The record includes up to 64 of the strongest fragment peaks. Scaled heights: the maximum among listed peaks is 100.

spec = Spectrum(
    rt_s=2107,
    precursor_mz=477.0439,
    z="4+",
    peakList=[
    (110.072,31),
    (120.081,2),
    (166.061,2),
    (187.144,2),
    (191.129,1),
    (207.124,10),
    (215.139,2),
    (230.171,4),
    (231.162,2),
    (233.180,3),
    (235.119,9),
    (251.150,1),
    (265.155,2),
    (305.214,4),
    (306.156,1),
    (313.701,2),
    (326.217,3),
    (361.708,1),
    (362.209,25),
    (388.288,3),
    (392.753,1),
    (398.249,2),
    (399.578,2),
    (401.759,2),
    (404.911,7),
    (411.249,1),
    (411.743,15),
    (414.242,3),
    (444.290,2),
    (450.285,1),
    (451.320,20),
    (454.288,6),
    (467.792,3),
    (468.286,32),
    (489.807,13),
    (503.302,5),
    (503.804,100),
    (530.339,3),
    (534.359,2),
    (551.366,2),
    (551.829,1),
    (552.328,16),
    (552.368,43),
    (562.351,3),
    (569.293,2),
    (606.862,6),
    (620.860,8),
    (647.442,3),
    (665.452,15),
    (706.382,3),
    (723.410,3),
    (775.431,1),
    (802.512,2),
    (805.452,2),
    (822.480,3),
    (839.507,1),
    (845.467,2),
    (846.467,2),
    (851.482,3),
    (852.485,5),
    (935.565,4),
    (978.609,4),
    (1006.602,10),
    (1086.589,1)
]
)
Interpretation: (+304.21)-RFDVLAPHLTK(+304.21)
How sure: 0.99
Formula: C76[13C]14H147N19[15N]4O21; Explained intensity: 80%; Bond coverage: 9 of 10; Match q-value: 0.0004
Fragment annotation:
- imm(H), 110.072
- imm(F), 120.081
- internal LT-CO, 187.144
- internal PH-CO, 207.124
- internal LT, 215.139
- b1 2+, 231.162
- internal PH, 235.119
- internal HL, 251.150
- whole tag, 305.214
- internal APH, 306.156
- b3 2+, 362.209
- y4-H2O 2+, 392.753
- y4 2+, 401.759
- b4 2+, 411.743
- b8 3+, 414.242
- y5 2+, 450.285
- y1, 451.320
- b5 2+, 468.286
- b6 2+, 503.804
- y2-H2O, 534.359
- b7 2+, 552.328
- y2, 552.368
- b8 2+, 620.860
- y3-H2O, 647.442
- y3, 665.452
- b3-NH3, 706.382
- b3, 723.410
- y4, 802.512
- b4-NH3, 805.452
- b4, 822.480
- b5, 935.565
- a6, 978.609
- b6, 1006.602

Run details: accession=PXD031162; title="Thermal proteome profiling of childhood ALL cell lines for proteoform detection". Sample: Homo sapiens. The sample: material: cells; health: childhood B cell precursor acute lymphoblastic leukemia; extract: soluble protein after heat treatment; fraction: 56. Protease for the digest: trypsin. Fragment spectra were generated by HCD and measured on Q Exactive HF.